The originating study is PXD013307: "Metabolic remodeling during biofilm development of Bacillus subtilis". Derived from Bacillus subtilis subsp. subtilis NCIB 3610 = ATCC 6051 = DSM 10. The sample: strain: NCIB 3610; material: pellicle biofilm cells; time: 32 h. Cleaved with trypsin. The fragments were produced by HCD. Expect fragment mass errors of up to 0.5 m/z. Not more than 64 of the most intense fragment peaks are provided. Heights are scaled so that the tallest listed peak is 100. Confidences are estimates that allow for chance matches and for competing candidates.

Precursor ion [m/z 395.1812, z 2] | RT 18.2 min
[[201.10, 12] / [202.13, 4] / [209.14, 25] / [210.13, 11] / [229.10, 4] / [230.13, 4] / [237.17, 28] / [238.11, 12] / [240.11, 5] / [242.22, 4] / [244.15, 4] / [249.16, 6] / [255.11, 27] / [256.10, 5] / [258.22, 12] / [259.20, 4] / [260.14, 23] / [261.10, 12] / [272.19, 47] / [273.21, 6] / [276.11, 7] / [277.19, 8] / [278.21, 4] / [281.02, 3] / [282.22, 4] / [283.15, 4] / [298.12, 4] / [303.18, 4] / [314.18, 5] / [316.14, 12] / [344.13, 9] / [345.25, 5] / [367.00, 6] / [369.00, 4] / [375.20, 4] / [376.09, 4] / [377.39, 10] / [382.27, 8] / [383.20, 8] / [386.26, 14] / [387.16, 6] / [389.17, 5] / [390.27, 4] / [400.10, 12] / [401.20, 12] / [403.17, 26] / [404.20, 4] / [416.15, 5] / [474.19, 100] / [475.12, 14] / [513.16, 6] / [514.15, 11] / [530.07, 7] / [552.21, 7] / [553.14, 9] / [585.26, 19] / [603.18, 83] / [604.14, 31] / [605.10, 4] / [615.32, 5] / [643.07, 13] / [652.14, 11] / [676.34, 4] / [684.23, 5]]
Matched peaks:
- y2+, 272.19
- y3+, 403.17
- y4+, 474.19
- y5+, 603.18
- b3+, 316.14
- b6+, 615.32
- y2-NH3+, 255.11
- y5-H2O+, 585.26
- b3-H2O+, 298.12
- precursor-H2O++, 386.26
- y3+ 13C, 404.20
- y4+ 13C, 475.12
- y5+ 13C, 604.14
Call: DAEAMPR
Match confidence: 0.99
Modified residues: none
Monoisotopic mass: 788.3487 Da
Precursor mass error: -1.1 ppm
Bonds covered: 5 of 6
Protein: Polyketide biosynthesis malonyl CoA-acyl carrier protein transacylase PksC (pksC, O34825)
Protein's organism: Bacillus subtilis